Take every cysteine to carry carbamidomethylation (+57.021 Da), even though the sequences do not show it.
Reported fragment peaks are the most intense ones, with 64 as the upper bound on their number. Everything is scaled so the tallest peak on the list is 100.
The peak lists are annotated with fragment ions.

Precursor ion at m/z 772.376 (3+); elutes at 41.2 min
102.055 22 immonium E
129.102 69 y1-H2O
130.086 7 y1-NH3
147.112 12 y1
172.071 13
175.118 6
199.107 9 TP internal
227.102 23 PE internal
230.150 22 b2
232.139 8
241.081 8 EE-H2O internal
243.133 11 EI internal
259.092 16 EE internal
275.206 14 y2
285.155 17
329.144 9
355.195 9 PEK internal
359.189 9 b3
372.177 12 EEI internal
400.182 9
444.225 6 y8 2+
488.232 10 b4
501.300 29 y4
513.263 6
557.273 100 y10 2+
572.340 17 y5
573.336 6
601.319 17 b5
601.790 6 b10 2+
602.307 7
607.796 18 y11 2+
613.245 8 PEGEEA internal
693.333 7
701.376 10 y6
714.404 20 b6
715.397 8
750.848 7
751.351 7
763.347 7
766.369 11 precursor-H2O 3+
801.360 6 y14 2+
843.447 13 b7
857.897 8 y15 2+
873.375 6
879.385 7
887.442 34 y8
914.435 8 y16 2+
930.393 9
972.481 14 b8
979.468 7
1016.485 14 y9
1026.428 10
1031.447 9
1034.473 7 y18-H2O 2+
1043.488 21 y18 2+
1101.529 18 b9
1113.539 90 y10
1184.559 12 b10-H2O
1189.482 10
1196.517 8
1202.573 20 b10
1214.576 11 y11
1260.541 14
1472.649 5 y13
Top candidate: TKEEIIEEETPEGEEAPEKK [99%]
Formula: C98H159N23O41; Theoretical neutral mass: 2314.1064 Da; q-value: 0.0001; Residues the ladder does not order: T1-K2, G13-E14, P17-E18

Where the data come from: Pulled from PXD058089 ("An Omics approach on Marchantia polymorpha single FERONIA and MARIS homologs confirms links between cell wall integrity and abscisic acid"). Origin (species): Marchantia polymorpha. Sample details: run type: fraction series; material: thallus with rhizoids; pooled conditions: Tak-1, Tak-2, Mpfer-1, Mpmri-1; extract: strong cation exchange fractionation; fraction: SCX fraction 5. The proteins had been digested by trypsin. Which instrument and fragmentation? Q Exactive Plus and HCD.